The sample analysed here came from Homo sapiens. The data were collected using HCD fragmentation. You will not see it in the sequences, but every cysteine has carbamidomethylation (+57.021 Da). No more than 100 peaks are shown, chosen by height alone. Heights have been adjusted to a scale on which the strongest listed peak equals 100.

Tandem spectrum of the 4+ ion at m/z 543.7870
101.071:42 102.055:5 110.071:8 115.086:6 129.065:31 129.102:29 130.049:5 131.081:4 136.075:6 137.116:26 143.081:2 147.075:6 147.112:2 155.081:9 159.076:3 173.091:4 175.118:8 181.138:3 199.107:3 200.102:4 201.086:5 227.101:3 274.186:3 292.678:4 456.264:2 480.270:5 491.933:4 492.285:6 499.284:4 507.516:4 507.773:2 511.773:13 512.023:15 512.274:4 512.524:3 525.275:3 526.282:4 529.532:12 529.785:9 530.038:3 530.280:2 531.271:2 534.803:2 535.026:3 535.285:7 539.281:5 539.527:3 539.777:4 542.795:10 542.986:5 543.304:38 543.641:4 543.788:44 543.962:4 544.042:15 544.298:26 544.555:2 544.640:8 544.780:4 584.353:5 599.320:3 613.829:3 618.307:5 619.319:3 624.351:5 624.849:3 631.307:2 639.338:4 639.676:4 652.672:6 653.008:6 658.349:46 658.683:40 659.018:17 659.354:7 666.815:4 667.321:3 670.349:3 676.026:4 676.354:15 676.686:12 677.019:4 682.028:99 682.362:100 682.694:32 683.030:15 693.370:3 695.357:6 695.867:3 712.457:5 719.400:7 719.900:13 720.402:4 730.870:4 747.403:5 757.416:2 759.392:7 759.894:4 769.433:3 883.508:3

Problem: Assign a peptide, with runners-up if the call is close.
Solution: GAAGGRGKGAYQDRDKPAQIR (very strong, 99%)

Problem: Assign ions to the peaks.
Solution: 101.07 a2, 115.09 internal AA-CO, 129.07 b2, 136.08 Imm-Y, 143.08 internal AA, 175.12 y1, 200.10 b3, 292.68 y5++, 492.29 y8++, 511.77 y19++++, 512.02 y19++++ iso1, 512.27 y19++++ iso2, 512.52 y19++++ iso3, 529.53 y20++++, 529.79 y20++++ iso1, 530.04 y20++++ iso2, 539.28 precursor-H2O++++, 539.53 precursor-NH3++++, 539.78 precursor-NH3++++ iso1, 543.79 precursor++++, 544.04 precursor++++ iso1, 584.35 y5, 613.83 y10++, 639.34 y17+++, 639.68 y17+++ iso1, 658.35 y18+++, 658.68 y18+++ iso1, 659.02 y18+++ iso2, 659.35 y18+++ iso3, 682.03 y19+++, 682.36 y19+++ iso1, 682.69 y19+++ iso2, 683.03 y19+++ iso3, 695.36 y11++, 759.39 y13++, 759.89 y13++ iso1